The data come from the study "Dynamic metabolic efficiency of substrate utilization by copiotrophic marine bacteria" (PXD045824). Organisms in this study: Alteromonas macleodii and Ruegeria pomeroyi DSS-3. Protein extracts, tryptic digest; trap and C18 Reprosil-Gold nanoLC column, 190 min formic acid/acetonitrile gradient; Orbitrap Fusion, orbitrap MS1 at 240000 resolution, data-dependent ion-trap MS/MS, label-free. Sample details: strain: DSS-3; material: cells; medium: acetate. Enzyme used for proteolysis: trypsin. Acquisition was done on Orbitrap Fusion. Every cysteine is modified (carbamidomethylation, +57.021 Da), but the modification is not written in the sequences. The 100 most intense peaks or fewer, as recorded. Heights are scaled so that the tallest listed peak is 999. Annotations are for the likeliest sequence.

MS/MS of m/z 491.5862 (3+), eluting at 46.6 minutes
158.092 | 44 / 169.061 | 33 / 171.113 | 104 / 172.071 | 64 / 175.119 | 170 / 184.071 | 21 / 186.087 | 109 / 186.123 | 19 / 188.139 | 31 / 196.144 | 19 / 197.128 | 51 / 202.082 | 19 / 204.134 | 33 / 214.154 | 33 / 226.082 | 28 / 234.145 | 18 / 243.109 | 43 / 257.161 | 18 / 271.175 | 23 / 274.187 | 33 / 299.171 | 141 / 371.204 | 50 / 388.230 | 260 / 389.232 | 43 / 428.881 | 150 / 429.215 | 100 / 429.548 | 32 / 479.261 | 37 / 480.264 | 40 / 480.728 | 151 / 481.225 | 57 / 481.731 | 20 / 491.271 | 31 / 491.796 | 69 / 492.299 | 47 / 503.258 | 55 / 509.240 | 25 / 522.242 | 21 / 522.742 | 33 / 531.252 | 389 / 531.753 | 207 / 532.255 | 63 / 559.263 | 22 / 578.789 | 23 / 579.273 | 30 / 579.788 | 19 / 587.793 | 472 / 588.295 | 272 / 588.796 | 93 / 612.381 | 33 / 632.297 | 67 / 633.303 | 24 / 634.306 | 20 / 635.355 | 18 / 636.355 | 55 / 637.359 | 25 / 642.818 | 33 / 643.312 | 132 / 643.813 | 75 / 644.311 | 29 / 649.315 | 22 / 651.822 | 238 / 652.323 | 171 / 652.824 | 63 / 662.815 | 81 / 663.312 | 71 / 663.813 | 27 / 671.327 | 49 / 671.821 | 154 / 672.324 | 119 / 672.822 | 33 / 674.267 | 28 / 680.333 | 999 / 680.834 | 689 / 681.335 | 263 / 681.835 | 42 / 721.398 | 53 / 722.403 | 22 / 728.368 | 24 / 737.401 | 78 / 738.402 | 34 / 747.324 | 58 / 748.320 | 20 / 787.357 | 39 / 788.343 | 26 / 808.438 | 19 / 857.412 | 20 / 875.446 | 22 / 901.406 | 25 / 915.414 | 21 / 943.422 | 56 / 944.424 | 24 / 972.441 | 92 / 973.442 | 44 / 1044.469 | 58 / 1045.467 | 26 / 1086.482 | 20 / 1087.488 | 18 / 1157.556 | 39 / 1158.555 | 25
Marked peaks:
m/z 175.119: y1+
m/z 274.187: y2+
m/z 388.230: y3+
m/z 503.258: y4+
m/z 632.297: y5+
m/z 747.324: y6+
m/z 480.728: y8++
m/z 531.252: y9++
m/z 587.793: y10++
m/z 651.822: y11++
m/z 680.333: y12++
m/z 171.113: b2+
m/z 299.171: b3+
m/z 158.092: y1-NH3+
m/z 257.161: y2-NH3+
m/z 371.204: y3-NH3+
m/z 943.422: y8-NH3+
m/z 1044.469: y9-NH3+
m/z 522.242: y9-H2O++
m/z 522.742: y9-NH3++
m/z 1157.556: y10-NH3+
m/z 578.789: y10-H2O++
m/z 642.818: y11-H2O++
m/z 643.312: y11-NH3++
m/z 671.327: y12-H2O++
m/z 671.821: y12-NH3++
m/z 271.175: a3+
m/z 186.087: GQ internal
m/z 389.232: y3+ iso1
m/z 481.225: y8++ iso1
m/z 481.731: y8++ iso2
m/z 531.753: y9++ iso1
m/z 532.255: y9++ iso2
m/z 588.295: y10++ iso1
m/z 588.796: y10++ iso2
m/z 633.303: y5+ iso1
m/z 634.306: y5+ iso2
m/z 643.813: y11-NH3++ iso1
m/z 644.311: y11-NH3++ iso2
m/z 652.323: y11++ iso1
m/z 652.824: y11++ iso2
m/z 672.324: y12-NH3++ iso1
m/z 672.822: y12-NH3++ iso2
m/z 680.834: y12++ iso1
m/z 681.335: y12++ iso2
m/z 681.835: y12++ iso3
m/z 748.320: y6+ iso1
m/z 944.424: y8-NH3+ iso1
m/z 1045.467: y9-NH3+ iso1
m/z 1158.555: y10-NH3+ iso1
Ranked matches:
* LGQLTGRDEDNVR (99%)
Mods: none
Theoretical neutral mass: 1471.7379 Da
Precursor error: -0.8 ppm
Explained intensity: 77%
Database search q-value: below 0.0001
Source protein: Carbamoyl phosphate synthase large chain (carB, Q5LUX9)
Residues: 523-535
Protein's organism: Ruegeria pomeroyi
Residues whose order the peaks leave open: G6-R7